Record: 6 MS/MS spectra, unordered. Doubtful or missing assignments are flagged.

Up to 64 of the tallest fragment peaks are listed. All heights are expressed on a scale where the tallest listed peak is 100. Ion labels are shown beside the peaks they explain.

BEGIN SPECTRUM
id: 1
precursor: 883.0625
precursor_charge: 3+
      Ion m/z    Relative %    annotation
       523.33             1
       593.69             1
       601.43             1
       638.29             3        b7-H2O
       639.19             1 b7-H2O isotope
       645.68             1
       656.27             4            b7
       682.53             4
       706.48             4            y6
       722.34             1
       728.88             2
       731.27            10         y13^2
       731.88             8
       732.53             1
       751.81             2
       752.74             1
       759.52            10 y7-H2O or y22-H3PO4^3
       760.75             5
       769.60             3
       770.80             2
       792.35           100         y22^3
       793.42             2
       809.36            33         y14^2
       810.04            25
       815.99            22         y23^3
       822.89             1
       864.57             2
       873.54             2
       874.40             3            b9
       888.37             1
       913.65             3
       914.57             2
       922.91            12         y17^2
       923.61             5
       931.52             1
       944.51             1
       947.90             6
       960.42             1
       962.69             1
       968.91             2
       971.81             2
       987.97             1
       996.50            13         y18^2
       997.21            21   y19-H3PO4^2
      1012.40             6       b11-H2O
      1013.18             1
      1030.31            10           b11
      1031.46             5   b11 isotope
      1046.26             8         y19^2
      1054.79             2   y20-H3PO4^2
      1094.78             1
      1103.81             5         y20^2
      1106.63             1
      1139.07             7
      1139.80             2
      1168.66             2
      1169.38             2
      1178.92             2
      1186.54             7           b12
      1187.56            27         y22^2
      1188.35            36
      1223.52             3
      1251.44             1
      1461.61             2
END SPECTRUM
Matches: {"DSAPADVFAGVRPM[Oxidation]ASDS[Phospho]APTDVFK": "possible", "DSAPADVFAGVRPM[Oxidation]AS[Phospho]DSAPTDVFK": "possible"}
These differ only in where the modification sits.

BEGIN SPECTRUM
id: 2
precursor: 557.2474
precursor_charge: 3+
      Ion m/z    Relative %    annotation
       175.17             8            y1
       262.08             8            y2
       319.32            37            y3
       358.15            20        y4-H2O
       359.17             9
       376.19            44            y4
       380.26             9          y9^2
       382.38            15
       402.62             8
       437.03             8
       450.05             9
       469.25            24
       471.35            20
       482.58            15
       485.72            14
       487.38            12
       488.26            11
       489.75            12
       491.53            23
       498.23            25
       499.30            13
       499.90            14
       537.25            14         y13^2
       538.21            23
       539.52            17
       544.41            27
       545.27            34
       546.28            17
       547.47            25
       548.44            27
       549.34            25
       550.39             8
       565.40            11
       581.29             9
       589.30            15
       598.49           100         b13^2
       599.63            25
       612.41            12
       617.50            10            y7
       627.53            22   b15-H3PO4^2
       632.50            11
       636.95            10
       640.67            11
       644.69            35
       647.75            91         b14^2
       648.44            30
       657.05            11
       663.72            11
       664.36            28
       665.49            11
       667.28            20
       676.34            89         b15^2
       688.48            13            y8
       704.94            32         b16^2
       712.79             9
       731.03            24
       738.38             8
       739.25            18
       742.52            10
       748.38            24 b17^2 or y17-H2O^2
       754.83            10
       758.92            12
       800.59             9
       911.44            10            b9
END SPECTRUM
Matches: {"RGS[Phospho]DTGDAAAAAAVGGSR": "likely", "RGSDT[Phospho]GDAAAAAAVGGSR": "unlikely"}
These differ only in where the modification sits.

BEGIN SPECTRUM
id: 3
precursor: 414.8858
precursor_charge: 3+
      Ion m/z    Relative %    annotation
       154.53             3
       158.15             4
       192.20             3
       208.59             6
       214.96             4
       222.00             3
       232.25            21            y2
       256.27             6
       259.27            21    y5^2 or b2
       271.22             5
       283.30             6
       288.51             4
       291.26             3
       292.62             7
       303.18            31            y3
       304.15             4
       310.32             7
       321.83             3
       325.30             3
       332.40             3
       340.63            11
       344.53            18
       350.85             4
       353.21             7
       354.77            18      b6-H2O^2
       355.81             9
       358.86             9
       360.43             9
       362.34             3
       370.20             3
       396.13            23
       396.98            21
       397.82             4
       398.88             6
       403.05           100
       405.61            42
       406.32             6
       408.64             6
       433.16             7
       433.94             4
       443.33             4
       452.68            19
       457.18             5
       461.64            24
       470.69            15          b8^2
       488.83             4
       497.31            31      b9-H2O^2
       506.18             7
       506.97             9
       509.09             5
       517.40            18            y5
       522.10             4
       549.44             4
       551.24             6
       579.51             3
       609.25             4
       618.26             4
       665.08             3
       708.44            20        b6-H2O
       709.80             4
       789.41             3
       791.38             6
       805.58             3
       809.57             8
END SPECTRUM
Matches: {"EERPDVTLAGR": "possible"}

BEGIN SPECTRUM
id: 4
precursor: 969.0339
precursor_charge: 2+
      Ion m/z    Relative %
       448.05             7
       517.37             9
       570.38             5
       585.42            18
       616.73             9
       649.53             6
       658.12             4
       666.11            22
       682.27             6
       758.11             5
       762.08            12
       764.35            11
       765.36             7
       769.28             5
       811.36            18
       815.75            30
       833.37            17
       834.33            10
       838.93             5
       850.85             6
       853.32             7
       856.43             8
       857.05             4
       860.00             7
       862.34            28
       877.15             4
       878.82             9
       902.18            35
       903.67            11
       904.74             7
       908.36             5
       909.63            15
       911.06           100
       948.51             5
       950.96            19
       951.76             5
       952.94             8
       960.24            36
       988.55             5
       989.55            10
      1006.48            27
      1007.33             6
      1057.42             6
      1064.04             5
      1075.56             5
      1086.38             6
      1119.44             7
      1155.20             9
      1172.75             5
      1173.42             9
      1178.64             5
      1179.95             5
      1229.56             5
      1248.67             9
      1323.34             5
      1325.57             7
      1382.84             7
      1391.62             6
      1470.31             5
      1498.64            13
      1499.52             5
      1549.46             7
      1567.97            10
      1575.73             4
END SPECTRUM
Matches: none found

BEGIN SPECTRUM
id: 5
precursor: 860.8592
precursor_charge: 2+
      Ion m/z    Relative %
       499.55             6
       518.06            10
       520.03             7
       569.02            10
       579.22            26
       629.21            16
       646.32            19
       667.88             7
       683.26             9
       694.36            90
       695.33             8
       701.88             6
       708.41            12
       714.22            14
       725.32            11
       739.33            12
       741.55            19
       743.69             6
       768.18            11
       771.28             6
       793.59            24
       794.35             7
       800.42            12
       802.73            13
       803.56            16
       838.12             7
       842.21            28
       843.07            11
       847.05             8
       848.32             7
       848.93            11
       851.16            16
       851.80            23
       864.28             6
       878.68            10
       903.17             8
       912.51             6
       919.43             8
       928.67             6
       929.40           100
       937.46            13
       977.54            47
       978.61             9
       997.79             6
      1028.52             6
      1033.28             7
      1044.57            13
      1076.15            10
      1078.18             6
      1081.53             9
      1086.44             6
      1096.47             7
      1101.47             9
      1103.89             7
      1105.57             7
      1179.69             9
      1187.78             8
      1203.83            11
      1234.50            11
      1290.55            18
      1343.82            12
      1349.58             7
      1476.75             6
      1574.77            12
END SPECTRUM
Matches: no peptide assigned

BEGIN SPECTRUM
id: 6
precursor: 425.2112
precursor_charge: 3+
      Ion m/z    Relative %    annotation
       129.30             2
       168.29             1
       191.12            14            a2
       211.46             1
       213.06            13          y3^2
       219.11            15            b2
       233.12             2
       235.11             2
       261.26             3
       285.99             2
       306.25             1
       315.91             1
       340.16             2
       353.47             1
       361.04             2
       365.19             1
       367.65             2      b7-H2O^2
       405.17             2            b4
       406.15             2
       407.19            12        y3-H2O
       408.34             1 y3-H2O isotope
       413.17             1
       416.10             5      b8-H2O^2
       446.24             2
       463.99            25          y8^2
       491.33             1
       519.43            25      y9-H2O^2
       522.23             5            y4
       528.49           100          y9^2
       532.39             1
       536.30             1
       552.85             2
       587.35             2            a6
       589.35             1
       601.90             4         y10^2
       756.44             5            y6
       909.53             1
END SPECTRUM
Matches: {"AFEGIPHPYDK": "probable"}
Chemical formula: C60H84N14O17

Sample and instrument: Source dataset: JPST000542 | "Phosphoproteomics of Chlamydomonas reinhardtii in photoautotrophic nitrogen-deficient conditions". Phosphopeptide-enriched digests of Chlamydomonas cells analysed by LC-MS/MS on an LTQ Orbitrap. Digestion was done with trypsin. MS used: LTQ Orbitrap. Fragment masses are of low resolution, good to about 0.5 m/z.